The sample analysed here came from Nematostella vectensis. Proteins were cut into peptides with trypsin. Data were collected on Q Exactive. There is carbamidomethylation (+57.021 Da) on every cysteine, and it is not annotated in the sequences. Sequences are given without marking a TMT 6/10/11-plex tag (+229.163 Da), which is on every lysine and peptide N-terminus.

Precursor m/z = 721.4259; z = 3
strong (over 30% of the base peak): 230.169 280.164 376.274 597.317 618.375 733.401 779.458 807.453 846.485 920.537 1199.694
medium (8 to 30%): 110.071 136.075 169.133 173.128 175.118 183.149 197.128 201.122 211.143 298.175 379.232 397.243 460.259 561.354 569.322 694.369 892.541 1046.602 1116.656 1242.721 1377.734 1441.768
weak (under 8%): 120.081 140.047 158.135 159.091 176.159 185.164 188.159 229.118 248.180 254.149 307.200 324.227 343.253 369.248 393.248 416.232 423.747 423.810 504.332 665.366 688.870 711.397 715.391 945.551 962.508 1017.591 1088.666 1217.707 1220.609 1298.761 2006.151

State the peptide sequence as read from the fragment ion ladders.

Precursor m/z = 721.4259, charge = 3+, neutral mass = 2161.256 Da.

y ions in order from the C-terminus, measured from water plus a proton (19.018):
y1 376.274: +357.256 = K(+229.16)
y2 504.332: +128.058 = Q
y3 561.354: +57.022 = G
y4 618.375: +57.021 = G
y5 733.401: +115.026 = perhaps D
y6 846.485: +113.084 = L/I
y7 945.551: +99.066 = V
y8 1046.602: +101.051 = T
y10 1242.721: +196.119 = a gap that may be P + V (this step gives no order)
The whole peptide (MH+) lies 919.54 above the last y ion, matching residues left unassigned

b ladder, starting at 1.007 for a proton, read from the N-terminus:
b2 460.259: +459.252 = a gap that may be E + T, after taking off the terminal +229.16 (this step gives no order)
b3 597.317: +137.058 = H
b4 694.369: +97.052 = P
b5 807.453: +113.084 = L/I
b6 920.537: +113.084 = L/I
b7 1017.591: +97.054 = P
b8 1116.656: +99.065 = V
b9 1217.707: +101.051 = T

Sequence with mass gaps: [459.252]HPLLPVTVL[115.026]GGQK. Mass does not tell L from I, so L stands for either.

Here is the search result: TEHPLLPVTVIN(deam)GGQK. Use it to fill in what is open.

Gap 459.252 -> (tmt)-TE (459.253)
Gap 115.026 -> N(deam) (115.027)
Total: 2161.251 Da calculated, 2161.256 Da from the precursor.

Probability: 99%
Ion assignments:
immonium H 110.071
internal-PV-CO 169.133
internal-VT-CO 173.128
internal-PL-CO 183.149
internal-PV 197.128
internal-VT 201.122
internal-PL 211.143
internal-IN(deam) 229.118
whole tag 230.169
internal-PVT-H2O 280.164
internal-PVT 298.175
internal-PLL 324.227
y1 376.274
internal-PVTV 397.243
y6++ 423.747
b2 460.259
y2 504.332
y3 561.354
a3 569.322
b3 597.317
y4 618.375
b4 694.369
y5 733.401
a5 779.458
b5 807.453
y6 846.485
a6 892.541
b6 920.537
y7 945.551
b7 1017.591
y8 1046.602
a8 1088.666
b8 1116.656
b9-H2O 1199.694
b9 1217.707
y10 1242.721
b10-H2O 1298.761